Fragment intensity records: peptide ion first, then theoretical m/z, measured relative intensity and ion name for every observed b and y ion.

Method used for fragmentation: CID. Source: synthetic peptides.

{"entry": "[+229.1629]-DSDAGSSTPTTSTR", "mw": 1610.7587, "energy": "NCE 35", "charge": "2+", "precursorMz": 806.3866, "ions": [[345.197, 17, "b1"], [363.199, 2, "y3"], [432.229, 6, "b2"], [464.246, 2, "y4"], [547.256, 100, "b3"], [565.294, 1, "y5"], [590.776, 1, "y12²⁺"], [618.293, 10, "b4"], [662.347, 21, "y6"], [675.315, 9, "b5"], [762.347, 11, "b6"], [763.394, 9, "y7"], [849.379, 8, "b7"], [850.427, 9, "y8"], [937.458, 7, "y9"], [950.426, 24, "b8"], [994.480, 17, "y10"], [1047.479, 5, "b9"], [1065.517, 99, "y11"], [1148.527, 5, "b10"], [1180.544, 7, "y12"], [1249.575, 5, "b11"], [1267.576, 24, "y13"], [1336.607, 2, "b12"], [1437.654, 5, "b13"]]}

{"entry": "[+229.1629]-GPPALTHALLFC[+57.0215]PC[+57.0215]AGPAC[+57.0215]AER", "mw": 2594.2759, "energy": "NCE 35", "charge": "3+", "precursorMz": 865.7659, "ions": [[304.162, 1, "y2"], [375.199, 3, "y3"], [384.244, 2, "b2"], [416.193, 1, "y8²⁺"], [452.266, 31, "b7²⁺"], [487.785, 95, "b8²⁺"], [496.208, 1, "y9²⁺"], [535.229, 6, "y4"], [544.327, 74, "b9²⁺"], [544.734, 51, "y10²⁺"], [552.334, 6, "b4"], [600.869, 69, "b10²⁺"], [606.266, 2, "y5"], [624.750, 7, "y11²⁺"], [665.418, 12, "b5"], [674.403, 30, "b11²⁺"], [698.284, 2, "y12²⁺"], [703.319, 11, "y6"], [754.418, 64, "b12²⁺"], [760.341, 23, "y7"], [766.466, 24, "b6"], [802.945, 3, "b13²⁺"], [811.368, 3, "y14²⁺"], [831.378, 10, "y8"], [882.960, 5, "b14²⁺"], [903.525, 6, "b7"], [915.416, 6, "y16²⁺"], [918.479, 18, "b15²⁺"], [946.989, 16, "b16²⁺"], [965.940, 2, "y17²⁺"], [974.562, 5, "b8"], [991.408, 6, "y9"], [995.516, 3, "b17²⁺"], [1022.482, 1, "y18²⁺"], [1031.034, 4, "b18²⁺"], [1058.000, 1, "y19²⁺"], [1087.646, 4, "b9"], [1088.461, 100, "y10"], [1111.050, 8, "b19²⁺"], [1146.568, 6, "b20²⁺"], [1155.053, 2, "y21²⁺"], [1200.730, 4, "b10"], [1211.089, 12, "b21²⁺"], [1248.492, 46, "y11"], [1347.799, 6, "b11"], [1395.560, 36, "y12"], [1507.829, 3, "b12"], [1508.644, 15, "y13"], [1621.728, 5, "y14"], [1692.766, 2, "y15"]]}

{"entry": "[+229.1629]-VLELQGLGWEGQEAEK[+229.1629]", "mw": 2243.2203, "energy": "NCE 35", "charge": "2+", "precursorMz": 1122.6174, "ions": [[329.239, 10, "b1"], [376.276, 19, "y1"], [442.323, 21, "b2"], [505.318, 12, "y2"], [571.365, 69, "b3"], [576.355, 28, "y3"], [684.449, 44, "b4"], [705.398, 15, "y4"], [812.508, 68, "b5"], [833.457, 6, "y5"], [869.529, 62, "b6"], [890.478, 78, "y6"], [982.613, 67, "b7"], [1019.521, 40, "y7"], [1039.635, 39, "b8"], [1205.600, 29, "y8"], [1225.714, 19, "b9"], [1262.621, 100, "y9"], [1354.757, 36, "b10"], [1375.706, 22, "y10"], [1411.778, 6, "b11"], [1432.727, 81, "y11"], [1539.837, 8, "b12"], [1560.786, 14, "y12"], [1668.879, 12, "b13"], [1673.870, 22, "y13"], [1739.917, 6, "b14"], [1802.912, 10, "y14"], [1868.959, 13, "b15"], [1915.996, 13, "y15"]]}

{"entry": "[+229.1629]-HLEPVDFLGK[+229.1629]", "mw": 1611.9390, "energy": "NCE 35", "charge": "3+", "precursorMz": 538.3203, "ions": [[273.694, 1, "y3²⁺"], [347.228, 2, "y4²⁺"], [353.708, 2, "b4²⁺"], [376.276, 8, "y1"], [403.242, 9, "b5²⁺"], [433.297, 86, "y2"], [460.756, 50, "b6²⁺"], [502.803, 12, "y7²⁺"], [546.381, 13, "y3"], [590.832, 100, "b8²⁺"], [609.356, 11, "b3"], [619.343, 15, "b9²⁺"], [693.450, 4, "y4"], [805.477, 2, "b5"], [808.477, 4, "y5"], [920.504, 4, "b6"], [1067.572, 2, "b7"]]}

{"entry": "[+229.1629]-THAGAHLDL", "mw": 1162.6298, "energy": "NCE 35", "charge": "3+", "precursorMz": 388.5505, "ions": [[132.102, 7, "y1"], [234.642, 29, "b2²⁺"], [247.129, 25, "y2"], [270.161, 14, "b3²⁺"], [298.671, 7, "b4²⁺"], [334.190, 4, "b5²⁺"], [348.687, 14, "y7²⁺"], [360.213, 7, "y3"], [402.719, 75, "b6²⁺"], [459.261, 36, "b7²⁺"], [468.277, 25, "b2"], [516.775, 100, "b8²⁺"], [625.330, 14, "y6"], [667.372, 14, "b5"], [696.367, 11, "y7"]]}

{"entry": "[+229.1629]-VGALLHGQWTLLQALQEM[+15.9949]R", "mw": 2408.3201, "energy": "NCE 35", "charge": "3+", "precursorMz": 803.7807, "ions": [[322.154, 5, "y2"], [386.260, 2, "b2"], [410.766, 16, "b6²⁺"], [439.276, 14, "b7²⁺"], [451.197, 11, "y3"], [457.297, 7, "b3"], [503.306, 39, "b8²⁺"], [570.381, 25, "b4"], [579.255, 28, "y4"], [596.345, 26, "b9²⁺"], [646.869, 32, "b10²⁺"], [683.465, 51, "b5"], [692.340, 30, "y5"], [702.869, 5, "y11²⁺"], [703.411, 67, "b11²⁺"], [759.953, 75, "b12²⁺"], [763.377, 42, "y6"], [766.898, 4, "y12²⁺"], [795.409, 2, "y13²⁺"], [820.524, 23, "b6"], [823.983, 75, "b13²⁺"], [859.501, 100, "b14²⁺"], [863.938, 11, "y14²⁺"], [877.546, 7, "b7"], [891.435, 51, "y7"], [916.043, 35, "b15²⁺"], [980.073, 32, "b16²⁺"], [1004.519, 47, "y8"], [1005.604, 26, "b8"], [1044.594, 19, "b17²⁺"], [1117.603, 28, "y9"], [1191.684, 4, "b9"], [1218.651, 23, "y10"], [1404.730, 11, "y11"], [1405.815, 9, "b11"], [1518.899, 2, "b12"], [1532.789, 2, "y12"], [1589.810, 5, "y13"]]}

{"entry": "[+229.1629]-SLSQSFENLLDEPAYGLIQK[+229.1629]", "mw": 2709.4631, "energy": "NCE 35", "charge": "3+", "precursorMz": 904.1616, "ions": [[376.276, 49, "y1"], [430.286, 9, "b2"], [475.797, 9, "y6²⁺"], [504.334, 100, "y2"], [517.318, 4, "b3"], [559.842, 55, "y8²⁺"], [617.418, 67, "y3"], [624.363, 16, "y9²⁺"], [645.377, 15, "b4"], [681.877, 11, "y10²⁺"], [730.502, 27, "y4"], [732.409, 25, "b5"], [738.419, 15, "y11²⁺"], [787.524, 89, "y5"], [794.961, 5, "y12²⁺"], [851.982, 9, "y13²⁺"], [879.477, 15, "b6"], [916.504, 4, "y14²⁺"], [950.587, 25, "y6"], [1008.520, 16, "b7"], [1021.624, 7, "y7"], [1033.554, 9, "y16²⁺"], [1097.583, 4, "y17²⁺"], [1118.677, 84, "y8"], [1122.563, 13, "b8"], [1141.099, 4, "y18²⁺"], [1197.641, 2, "y19²⁺"], [1235.647, 27, "b9"], [1247.720, 9, "y9"], [1348.731, 20, "b10"], [1362.747, 9, "y10"], [1463.758, 13, "b11"], [1475.831, 4, "y11"], [1592.801, 51, "b12"], [1760.890, 4, "b14"]]}

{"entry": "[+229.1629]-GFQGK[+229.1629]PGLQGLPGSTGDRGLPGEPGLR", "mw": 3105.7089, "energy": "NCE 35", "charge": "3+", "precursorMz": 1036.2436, "ions": [[434.260, 2, "b2"], [442.277, 26, "y4"], [488.803, 2, "b5²⁺"], [526.304, 19, "y10²⁺"], [562.319, 4, "b3"], [565.840, 1, "b7²⁺"], [583.817, 2, "y11²⁺"], [612.328, 2, "y12²⁺"], [619.340, 1, "b4"], [622.382, 2, "b8²⁺"], [628.341, 1, "y6"], [686.411, 3, "b9²⁺"], [714.922, 7, "b10²⁺"], [725.394, 8, "y7"], [771.464, 9, "b11²⁺"], [783.405, 10, "y16²⁺"], [819.990, 3, "b12²⁺"], [838.478, 2, "y8"], [839.947, 3, "y17²⁺"], [848.501, 2, "b13²⁺"], [868.458, 7, "y18²⁺"], [892.017, 4, "b14²⁺"], [895.500, 9, "y9"], [932.487, 3, "y19²⁺"], [942.541, 1, "b15²⁺"], [971.052, 6, "b16²⁺"], [976.598, 19, "b5"], [989.029, 4, "y20²⁺"], [1017.540, 16, "y21²⁺"], [1051.601, 4, "y10"], [1066.066, 22, "y22²⁺"], [1106.616, 3, "b18²⁺"], [1130.672, 1, "b7"], [1135.126, 3, "b19²⁺"], [1166.628, 1, "y11"], [1191.668, 10, "b20²⁺"], [1240.195, 1, "b21²⁺"], [1243.756, 3, "b8"], [1244.695, 2, "y23²⁺"], [1268.705, 7, "b22²⁺"], [1273.206, 10, "y24²⁺"], [1324.697, 10, "y13"], [1333.227, 100, "b23²⁺"], [1337.235, 2, "y25²⁺"], [1371.815, 5, "b9"], [1381.753, 1, "b24²⁺"], [1410.264, 3, "b25²⁺"], [1410.770, 6, "y26²⁺"], [1428.836, 4, "b10"], [1466.806, 20, "b26²⁺"], [1468.750, 1, "y15"], [1541.920, 9, "b11"], [1565.803, 1, "y16"], [1695.995, 2, "b13"]]}

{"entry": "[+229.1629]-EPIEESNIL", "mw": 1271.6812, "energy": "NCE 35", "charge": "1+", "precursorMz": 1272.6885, "ions": [[359.213, 3, "b1"], [456.266, 2, "b2"], [569.350, 9, "b3"], [698.392, 19, "b4"], [827.435, 27, "b5"], [914.467, 27, "b6"], [1028.510, 71, "b7"], [1141.594, 100, "b8"]]}

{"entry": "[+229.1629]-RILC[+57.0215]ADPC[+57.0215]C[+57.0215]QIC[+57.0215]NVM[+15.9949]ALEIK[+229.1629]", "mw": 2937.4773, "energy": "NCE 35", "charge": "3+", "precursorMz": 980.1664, "ions": [[376.276, 9, "y1"], [386.271, 1, "b1"], [479.771, 39, "b6²⁺"], [489.360, 8, "y2"], [612.439, 2, "b3"], [618.402, 10, "y3"], [688.328, 1, "b9²⁺"], [731.486, 8, "y4"], [752.357, 6, "b10²⁺"], [802.524, 12, "y5"], [808.899, 8, "b11²⁺"], [843.507, 3, "b5"], [888.914, 5, "b12²⁺"], [942.456, 2, "y13²⁺"], [945.936, 8, "b13²⁺"], [949.559, 26, "y6"], [958.534, 100, "b6"], [990.982, 8, "y14²⁺"], [995.470, 9, "b14²⁺"], [1048.627, 3, "y7"], [1068.988, 8, "b15²⁺"], [1084.015, 1, "y16²⁺"], [1104.506, 7, "b16²⁺"], [1161.048, 8, "b17²⁺"], [1162.670, 5, "y8"], [1164.030, 2, "y17²⁺"], [1220.572, 1, "y18²⁺"], [1225.570, 9, "b18²⁺"], [1282.112, 3, "b19²⁺"], [1322.701, 6, "y9"], [1435.785, 1, "y10"], [1616.791, 2, "b11"], [1980.958, 5, "y14"]]}

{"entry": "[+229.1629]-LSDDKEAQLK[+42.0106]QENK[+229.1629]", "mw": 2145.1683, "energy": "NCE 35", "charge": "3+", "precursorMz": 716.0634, "ions": [[245.663, 1, "y2²⁺"], [310.184, 1, "y3²⁺"], [343.254, 1, "b1"], [374.214, 5, "y4²⁺"], [376.276, 34, "y1"], [430.286, 1, "b2"], [459.266, 15, "y5²⁺"], [490.319, 63, "y2"], [494.761, 4, "b7²⁺"], [515.808, 10, "y6²⁺"], [545.313, 8, "b3"], [558.790, 21, "b8²⁺"], [579.838, 9, "y7²⁺"], [615.356, 28, "y8²⁺"], [619.361, 76, "y3"], [660.340, 5, "b4"], [679.878, 9, "y9²⁺"], [700.385, 75, "b10²⁺"], [743.925, 3, "y10²⁺"], [747.420, 100, "y4"], [764.414, 46, "b11²⁺"], [788.435, 10, "b5"], [801.438, 4, "y11²⁺"], [828.936, 46, "b12²⁺"], [858.952, 10, "y12²⁺"], [885.957, 19, "b13²⁺"], [902.468, 5, "y13²⁺"], [917.478, 60, "b6"], [988.515, 24, "b7"], [1030.609, 22, "y6"], [1116.573, 25, "b8"], [1158.668, 6, "y7"], [1229.705, 17, "y8"], [1358.748, 1, "y9"], [1399.763, 6, "b10"]]}

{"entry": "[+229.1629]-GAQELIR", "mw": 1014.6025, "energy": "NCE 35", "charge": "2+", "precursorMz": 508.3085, "ions": [[175.119, 36, "y1"], [287.192, 5, "b1"], [288.203, 9, "y2"], [358.229, 8, "b2"], [365.216, 2, "y6²⁺"], [401.287, 59, "y3"], [486.287, 24, "b3"], [530.330, 3, "y4"], [615.330, 100, "b4"], [658.388, 6, "y5"], [728.414, 92, "b5"], [729.425, 32, "y6"], [841.498, 63, "b6"]]}

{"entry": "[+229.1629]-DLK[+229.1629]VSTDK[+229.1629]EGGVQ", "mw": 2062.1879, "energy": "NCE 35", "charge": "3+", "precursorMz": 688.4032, "ions": [[345.197, 21, "b1"], [408.273, 19, "b3²⁺"], [457.807, 13, "b4²⁺"], [458.281, 15, "b2"], [501.323, 15, "b5²⁺"], [551.847, 9, "b6²⁺"], [609.361, 100, "b7²⁺"], [624.835, 4, "y10²⁺"], [787.990, 9, "b8²⁺"], [803.464, 8, "y11²⁺"], [815.539, 4, "b3"], [846.488, 62, "y6"], [852.511, 11, "b9²⁺"], [860.006, 53, "y12²⁺"], [881.022, 26, "b10²⁺"], [909.532, 34, "b11²⁺"], [914.608, 4, "b4"], [959.067, 38, "b12²⁺"], [961.515, 8, "y7"], [1062.563, 9, "y8"], [1149.595, 9, "y9"], [1217.714, 8, "b7"], [1248.663, 4, "y10"]]}

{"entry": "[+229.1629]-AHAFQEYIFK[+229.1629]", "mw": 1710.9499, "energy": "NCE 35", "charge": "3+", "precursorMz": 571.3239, "ions": [[328.690, 1, "b4²⁺"], [376.276, 21, "y1"], [392.719, 18, "b5²⁺"], [438.266, 3, "b2"], [457.240, 45, "b6²⁺"], [509.303, 3, "b3"], [523.344, 87, "y2"], [528.800, 3, "y6²⁺"], [538.772, 100, "b7²⁺"], [595.314, 70, "b8²⁺"], [636.428, 33, "y3"], [637.853, 11, "y8²⁺"], [656.372, 9, "b4"], [668.848, 14, "b9²⁺"], [784.430, 3, "b5"], [799.492, 15, "y4"], [913.473, 3, "b6"], [928.534, 5, "y5"], [1076.536, 2, "b7"]]}